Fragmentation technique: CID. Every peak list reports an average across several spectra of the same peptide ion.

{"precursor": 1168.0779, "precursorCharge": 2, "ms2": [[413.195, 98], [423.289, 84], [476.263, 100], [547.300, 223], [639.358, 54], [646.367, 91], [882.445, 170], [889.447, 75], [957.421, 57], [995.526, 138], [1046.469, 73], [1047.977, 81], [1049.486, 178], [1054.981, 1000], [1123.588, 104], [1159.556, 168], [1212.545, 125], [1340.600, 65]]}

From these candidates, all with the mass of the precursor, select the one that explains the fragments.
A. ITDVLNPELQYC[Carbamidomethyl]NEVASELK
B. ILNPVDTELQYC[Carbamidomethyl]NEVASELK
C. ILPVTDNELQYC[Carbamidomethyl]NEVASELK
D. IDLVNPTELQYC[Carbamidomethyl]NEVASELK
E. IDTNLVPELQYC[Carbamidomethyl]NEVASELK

C fits best.

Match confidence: very strong, 99%
Assigned peaks: 413.195 internal PVTD, 423.289 b(4), 476.263 y(4), 547.300 y(5), 639.358 b(6), 646.367 y(6), 882.445 b(8), 889.447 y(8), 995.526 b(9), 1046.469 y(18)-NH3²⁺, 1049.486 y(9), 1054.981 y(18)²⁺, 1123.588 b(10), 1159.556 parent-NH3²⁺, 1212.545 y(10), 1340.600 y(11)